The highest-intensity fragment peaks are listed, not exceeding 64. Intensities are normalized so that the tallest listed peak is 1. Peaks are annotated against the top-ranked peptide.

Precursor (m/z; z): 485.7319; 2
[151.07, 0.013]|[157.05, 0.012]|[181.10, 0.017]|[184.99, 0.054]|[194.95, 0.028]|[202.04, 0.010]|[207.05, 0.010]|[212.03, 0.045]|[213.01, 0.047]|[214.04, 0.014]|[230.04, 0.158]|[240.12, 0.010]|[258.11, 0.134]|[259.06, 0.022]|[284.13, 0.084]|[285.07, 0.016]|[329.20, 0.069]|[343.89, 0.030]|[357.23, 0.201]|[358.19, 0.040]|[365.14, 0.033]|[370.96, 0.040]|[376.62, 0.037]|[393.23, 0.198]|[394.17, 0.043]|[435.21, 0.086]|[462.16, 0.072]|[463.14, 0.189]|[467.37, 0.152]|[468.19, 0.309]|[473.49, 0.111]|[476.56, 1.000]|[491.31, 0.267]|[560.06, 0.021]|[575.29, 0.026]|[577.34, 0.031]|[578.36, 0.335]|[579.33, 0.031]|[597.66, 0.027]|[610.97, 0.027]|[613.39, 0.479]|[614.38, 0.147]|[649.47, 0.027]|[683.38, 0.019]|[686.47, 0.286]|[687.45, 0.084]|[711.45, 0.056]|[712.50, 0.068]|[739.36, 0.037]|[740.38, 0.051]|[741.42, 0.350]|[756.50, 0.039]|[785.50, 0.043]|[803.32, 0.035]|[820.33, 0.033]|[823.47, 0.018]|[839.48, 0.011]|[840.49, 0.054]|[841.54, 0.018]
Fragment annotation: 491.31 = y4; 578.36 = y5 +S; 741.42 = y6 +Y; 230.04 = b2 +DN; 393.23 = b3 +Y; 577.34 = b5 +SP; 820.33 = b7 +GW; 212.03 = b2-H2O; 213.01 = b2-NH3; 462.16 = b4-H2O; 463.14 = b4-NH3; 803.32 = b7-NH3; 365.14 = a3; 476.56 = precursor-H2O(2+); 579.33 = y5 iso1
Candidates: {"DNYSPGWK(+4)": "99%"}
Formula: C44H55[2H]4N11O14
Calculated mass: 969.4494 Da
Error: -0.2 ppm
Bond coverage: 5 of 7
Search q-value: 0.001
Protein: Bifunctional glutamate/proline--tRNA ligase (EPRS1, P07814)
Position in protein: 1347-1354
Species: Homo sapiens
Residues the ladder does not order: D1-N2, G6-W7

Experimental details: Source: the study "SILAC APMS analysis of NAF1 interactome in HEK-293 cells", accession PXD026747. The sample was prepared from Homo sapiens. The sample: strain: Flp-In T-REx 293; material: cells; time: 3 h induction. Cleaved with trypsin. MS/MS acquired on LTQ Orbitrap Elite. MS2 resolution: low (0.5 m/z tolerance).